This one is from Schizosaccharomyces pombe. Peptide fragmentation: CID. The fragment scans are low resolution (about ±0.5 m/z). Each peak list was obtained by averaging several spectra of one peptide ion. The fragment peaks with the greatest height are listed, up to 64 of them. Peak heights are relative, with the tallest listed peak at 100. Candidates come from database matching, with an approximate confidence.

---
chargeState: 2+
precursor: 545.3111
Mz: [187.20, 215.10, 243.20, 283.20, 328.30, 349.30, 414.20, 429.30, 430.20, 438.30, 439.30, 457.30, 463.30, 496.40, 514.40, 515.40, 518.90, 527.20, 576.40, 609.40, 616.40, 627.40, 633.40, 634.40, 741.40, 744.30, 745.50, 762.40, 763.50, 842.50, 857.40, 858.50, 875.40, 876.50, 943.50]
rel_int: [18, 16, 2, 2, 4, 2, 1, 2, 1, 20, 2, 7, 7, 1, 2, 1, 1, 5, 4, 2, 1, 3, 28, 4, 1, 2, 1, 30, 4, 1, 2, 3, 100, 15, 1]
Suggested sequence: TIIEGLNTTK
Match confidence: near certain
Chemical formula: C47H84N12O17; Share of listed intensity explained: 92%; Source protein: Triosephosphate isomerase (tpi1, P07669); Position in protein: 22-31; Organism: Schizosaccharomyces pombe
Assigned peaks: 349.30 [y3 +TTK]; 463.30 [y4 +N]; 576.40 [y5 +L]; 633.40 [y6 +G]; 762.40 [y7 +E]; 875.40 [y8 +I]; 438.30 [y8++]; 215.10 [b2 +TI]; 328.30 [b3 +I]; 457.30 [b4 +E]; 514.40 [b5 +G]; 627.40 [b6 +L]; 842.50 [b8 +NT]; 943.50 [b9 +T]; 857.40 [y8-H2O]; 858.50 [y8-NH3]; 609.40 [b6-H2O]; 187.20 [a2]; 429.30 [a4]; 634.40 [y6 isotope]; 763.50 [y7 isotope]; 876.50 [y8 isotope]